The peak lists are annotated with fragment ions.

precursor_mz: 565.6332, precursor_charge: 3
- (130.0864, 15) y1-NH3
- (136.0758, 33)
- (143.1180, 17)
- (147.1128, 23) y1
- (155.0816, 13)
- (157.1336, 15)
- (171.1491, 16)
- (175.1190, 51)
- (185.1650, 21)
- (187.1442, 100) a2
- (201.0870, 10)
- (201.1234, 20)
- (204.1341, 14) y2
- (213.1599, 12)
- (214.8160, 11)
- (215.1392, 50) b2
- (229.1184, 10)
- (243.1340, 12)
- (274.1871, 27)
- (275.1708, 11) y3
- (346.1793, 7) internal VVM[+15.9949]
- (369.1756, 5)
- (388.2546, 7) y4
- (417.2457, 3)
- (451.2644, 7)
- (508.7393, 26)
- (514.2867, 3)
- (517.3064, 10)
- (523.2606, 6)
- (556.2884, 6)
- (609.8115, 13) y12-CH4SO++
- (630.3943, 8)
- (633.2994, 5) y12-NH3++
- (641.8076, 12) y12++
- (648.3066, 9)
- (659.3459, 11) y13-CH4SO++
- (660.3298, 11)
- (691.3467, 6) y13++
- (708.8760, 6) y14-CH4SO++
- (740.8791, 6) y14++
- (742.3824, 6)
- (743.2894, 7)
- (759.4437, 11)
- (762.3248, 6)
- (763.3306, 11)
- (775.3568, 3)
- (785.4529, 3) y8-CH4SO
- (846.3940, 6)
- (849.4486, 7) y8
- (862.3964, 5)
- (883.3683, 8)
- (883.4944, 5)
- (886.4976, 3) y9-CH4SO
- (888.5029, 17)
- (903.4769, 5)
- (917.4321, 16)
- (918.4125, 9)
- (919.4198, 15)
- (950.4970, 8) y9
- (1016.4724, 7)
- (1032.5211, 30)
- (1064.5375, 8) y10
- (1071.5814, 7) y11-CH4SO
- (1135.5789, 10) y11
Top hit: TLVVM[+15.9949]ANTGEM[+15.9949]KLAGK
Confidence: 99%
Mods: oxidation on M5 and oxidation on M11
Theoretical neutral mass: 1693.8743 Da
Precursor error: +2.1 ppm
Bond coverage: 11 of 15
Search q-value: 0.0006
Observed mass: 1693.878 Da
Order not shown by the fragments: T1-L2, G9-K12

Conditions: Cleaved with trypsin. Recorded on Q Exactive.